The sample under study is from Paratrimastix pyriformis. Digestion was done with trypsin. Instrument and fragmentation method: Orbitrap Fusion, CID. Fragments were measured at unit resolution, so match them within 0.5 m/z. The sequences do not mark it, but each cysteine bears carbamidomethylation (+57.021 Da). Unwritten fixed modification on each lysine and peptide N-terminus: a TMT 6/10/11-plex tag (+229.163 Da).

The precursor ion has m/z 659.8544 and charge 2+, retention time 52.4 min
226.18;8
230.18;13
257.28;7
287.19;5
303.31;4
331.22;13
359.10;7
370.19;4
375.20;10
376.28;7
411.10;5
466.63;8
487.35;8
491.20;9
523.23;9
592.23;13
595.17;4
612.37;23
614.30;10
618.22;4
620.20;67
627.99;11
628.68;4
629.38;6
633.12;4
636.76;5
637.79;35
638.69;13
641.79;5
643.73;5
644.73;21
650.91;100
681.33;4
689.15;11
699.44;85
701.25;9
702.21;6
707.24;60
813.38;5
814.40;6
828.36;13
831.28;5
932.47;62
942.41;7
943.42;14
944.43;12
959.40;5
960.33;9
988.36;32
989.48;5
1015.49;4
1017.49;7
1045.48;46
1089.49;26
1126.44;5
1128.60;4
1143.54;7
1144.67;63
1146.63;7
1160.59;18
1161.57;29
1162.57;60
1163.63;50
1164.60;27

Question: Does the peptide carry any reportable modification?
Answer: None.

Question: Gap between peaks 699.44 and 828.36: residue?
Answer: Peak-to-peak difference 128.92; matches glutamate (E), residue mass 129.04.

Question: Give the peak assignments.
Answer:
ion	m/z
y_5	612.37
y_6	699.44
y_7	828.36
y_8	988.36
b_1	331.22
b_2	491.20
b_3	620.20
b_4	707.24
b_6	932.47
b_7	1045.48
b_8	1144.67
y_2-NH3	257.28
y_3-NH3	370.19
y_6-H2O	681.33
b_4-H2O	689.15
b_8-H2O	1126.44
a_1	303.31
a_3	592.23
a_7	1017.49
precursor-H2O++	650.91
y_8 isotope	989.48

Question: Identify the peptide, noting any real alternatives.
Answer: TCESPQIVR, probability 99%

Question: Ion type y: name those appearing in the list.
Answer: y5, y6, y7 and y8.

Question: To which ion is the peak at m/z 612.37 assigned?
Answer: m/z 612.37 is labelled y_5, which refers to the last 5 residues (PQIVR), charge 1+.

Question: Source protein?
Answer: Serine/threonine-protein kinase 4 (PAPYR_4409, A0ABQ8UKB5), residues 68 to 76.